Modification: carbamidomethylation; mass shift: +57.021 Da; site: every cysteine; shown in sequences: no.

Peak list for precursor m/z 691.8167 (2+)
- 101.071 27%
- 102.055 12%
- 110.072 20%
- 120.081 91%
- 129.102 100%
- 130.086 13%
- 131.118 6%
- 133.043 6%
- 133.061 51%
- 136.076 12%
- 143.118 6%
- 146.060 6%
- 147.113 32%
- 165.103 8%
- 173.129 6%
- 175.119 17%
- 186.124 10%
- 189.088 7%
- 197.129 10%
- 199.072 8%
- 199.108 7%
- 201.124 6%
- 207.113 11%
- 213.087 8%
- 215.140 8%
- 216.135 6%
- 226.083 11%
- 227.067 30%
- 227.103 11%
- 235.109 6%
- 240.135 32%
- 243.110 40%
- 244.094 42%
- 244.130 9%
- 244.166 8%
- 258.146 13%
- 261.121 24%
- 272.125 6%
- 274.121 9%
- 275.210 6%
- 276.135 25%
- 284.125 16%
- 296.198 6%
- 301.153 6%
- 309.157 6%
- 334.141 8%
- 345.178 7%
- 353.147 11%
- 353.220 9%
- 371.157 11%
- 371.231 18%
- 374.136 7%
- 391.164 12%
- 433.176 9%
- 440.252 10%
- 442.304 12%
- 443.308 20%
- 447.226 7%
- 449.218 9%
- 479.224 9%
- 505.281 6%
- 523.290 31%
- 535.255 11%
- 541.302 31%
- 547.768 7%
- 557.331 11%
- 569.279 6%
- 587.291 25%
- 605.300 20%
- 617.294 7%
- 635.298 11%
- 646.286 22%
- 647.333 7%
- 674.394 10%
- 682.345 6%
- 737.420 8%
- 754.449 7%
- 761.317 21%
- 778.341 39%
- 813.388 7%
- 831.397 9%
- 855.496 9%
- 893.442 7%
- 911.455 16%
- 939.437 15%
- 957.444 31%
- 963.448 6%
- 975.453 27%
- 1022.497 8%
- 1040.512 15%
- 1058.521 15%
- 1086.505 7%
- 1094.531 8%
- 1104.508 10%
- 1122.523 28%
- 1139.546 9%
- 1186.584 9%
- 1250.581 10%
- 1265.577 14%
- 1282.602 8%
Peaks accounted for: 133.061 [y1+], 261.121 [y2+], 778.341 [y7+], 258.146 [b2+], 371.231 [b3+], 605.300 [b5+], 831.397 [b7+], 975.453 [b9+], 1122.523 [b10+], 1250.581 [b11+], 243.110 [y2-H2O+], 244.094 [y2-NH3+], 391.164 [y3-NH3+], 761.317 [y7-NH3+], 240.135 [b2-H2O+], 353.220 [b3-H2O+], 440.252 [b4-H2O+], 541.302 [b5-CH4SO+], 587.291 [b5-H2O+], 813.388 [b7-H2O+], 911.455 [b9-CH4SO+], 957.444 [b9-H2O+], 479.224 [b9-H2O++], 1058.521 [b10-CH4SO+], 1104.508 [b10-H2O+], 1186.584 [b11-CH4SO+], 102.055 [a1+], 1094.531 [a10+], 284.125 [internal PEG], 371.157 [internal PEGS], 374.136 [internal M(ox)PE], 646.286 [internal PEGSFQ], 101.071 [imm Q], 120.081 [imm F]
Top hit: EKISM(ox)PEGSFQN, probability 0.99
PTMs: oxidation on M5; Formula: C58H91N15O22S; Monoisotopic mass: 1381.6184 Da; Residues the ladder does not order: E1-K2, S4-M5, P6-E7, G8-S9

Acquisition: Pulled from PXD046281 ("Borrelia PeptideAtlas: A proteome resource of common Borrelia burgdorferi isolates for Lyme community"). Taxon: Borreliella burgdorferi. The sample: run type: fraction series; strain: B31-5A4; extract: total proteome, high pH reversed-phase fractionation; fraction: fraction 10.